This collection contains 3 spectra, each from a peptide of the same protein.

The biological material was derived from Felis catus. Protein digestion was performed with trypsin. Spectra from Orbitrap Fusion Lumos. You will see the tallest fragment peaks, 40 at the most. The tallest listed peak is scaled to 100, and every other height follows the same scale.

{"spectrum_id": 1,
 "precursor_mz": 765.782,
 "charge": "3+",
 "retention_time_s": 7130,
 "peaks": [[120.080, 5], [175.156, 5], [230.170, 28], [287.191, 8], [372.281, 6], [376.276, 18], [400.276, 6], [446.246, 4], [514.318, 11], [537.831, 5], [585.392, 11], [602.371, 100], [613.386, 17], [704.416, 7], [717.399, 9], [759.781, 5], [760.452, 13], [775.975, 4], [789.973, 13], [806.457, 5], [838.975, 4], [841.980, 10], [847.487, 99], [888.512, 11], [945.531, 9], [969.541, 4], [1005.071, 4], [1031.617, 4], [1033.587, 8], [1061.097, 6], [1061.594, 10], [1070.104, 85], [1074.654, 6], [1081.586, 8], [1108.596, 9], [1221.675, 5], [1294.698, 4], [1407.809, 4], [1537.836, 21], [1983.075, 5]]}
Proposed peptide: [+229.1629]-GINVFQGYLK[+229.1629]DPEK[+229.1629] (0.99)
Assigned peaks:
immonium F	120.080
intact tag	230.170
b1	287.191
a2	372.281
y1	376.276
b2	400.276
b3	514.318
y5^2+	537.831
a4	585.392
y3	602.371
b4	613.386
y8^2+	704.416
y4	717.399
p-18^3+	759.781
b5	760.452
b10^2+	789.973
b11-17^2+	838.975
y10^2+	841.980
b11^2+	847.487
b6	888.512
b7	945.531
y13^2+	1005.071
y5	1074.654
b8	1108.596
b9	1221.675

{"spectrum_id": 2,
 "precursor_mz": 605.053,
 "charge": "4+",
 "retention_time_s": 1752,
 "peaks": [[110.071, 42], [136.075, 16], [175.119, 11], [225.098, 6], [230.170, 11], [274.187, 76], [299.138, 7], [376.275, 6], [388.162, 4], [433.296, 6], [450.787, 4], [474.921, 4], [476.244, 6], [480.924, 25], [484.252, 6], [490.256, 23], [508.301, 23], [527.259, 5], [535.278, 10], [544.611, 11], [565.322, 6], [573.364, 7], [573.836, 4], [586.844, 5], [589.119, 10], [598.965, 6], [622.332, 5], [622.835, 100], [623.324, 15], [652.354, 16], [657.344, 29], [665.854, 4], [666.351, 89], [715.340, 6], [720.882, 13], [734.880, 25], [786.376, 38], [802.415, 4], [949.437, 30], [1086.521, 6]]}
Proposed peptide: [+229.1629]-GAGQK[+229.1629]DNDSHYYFSDVR (0.99)
Assigned peaks:
immonium H	110.071
immonium Y	136.075
y1	175.119
int(SH)	225.098
intact tag	230.170
y2	274.187
int(SHY)	388.162
b5^2+	450.787
y4	476.244
b10^3+	490.256
b6^2+	508.301
b11^3+	544.611
b7^2+	565.322
b12^3+	598.965
b8^2+	622.835
b9-18^2+	657.344
b9^2+	666.351
b15^3+	715.340
b10^2+	734.880
y6	786.376
y7	949.437

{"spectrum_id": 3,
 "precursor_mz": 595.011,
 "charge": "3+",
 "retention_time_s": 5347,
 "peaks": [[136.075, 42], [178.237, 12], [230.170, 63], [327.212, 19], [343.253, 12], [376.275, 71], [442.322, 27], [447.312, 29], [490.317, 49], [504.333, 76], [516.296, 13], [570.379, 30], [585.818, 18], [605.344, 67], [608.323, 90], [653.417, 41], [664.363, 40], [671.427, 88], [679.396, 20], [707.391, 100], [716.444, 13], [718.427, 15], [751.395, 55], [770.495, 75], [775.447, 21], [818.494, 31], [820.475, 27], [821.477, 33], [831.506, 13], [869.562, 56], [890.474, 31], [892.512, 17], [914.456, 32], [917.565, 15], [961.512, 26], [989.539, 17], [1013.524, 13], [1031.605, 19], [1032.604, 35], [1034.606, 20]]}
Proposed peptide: [+229.1629]-IVQTVVYSC[+57.0215]GAK[+229.1629] (0.99)
Assigned peaks:
immonium Y	136.075
intact tag	230.170
b1	343.253
y1	376.275
b2	442.322
y2	447.312
y3	504.333
b3	570.379
b4-18	653.417
y4	664.363
b4	671.427
y5	751.395
b5	770.495
b6	869.562
y6	914.456
y7	1013.524

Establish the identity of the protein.
Long-chain-fatty-acid--CoA ligase (ACSL5, A0ABI7W132).

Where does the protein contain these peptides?
GAGQKDNDSHYYFSDVR (112-128), IVQTVVYSCGAK (367-378), GINVFQGYLKDPEK (550-563).

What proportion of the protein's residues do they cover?
6% of the sequence (43 out of 736 residues).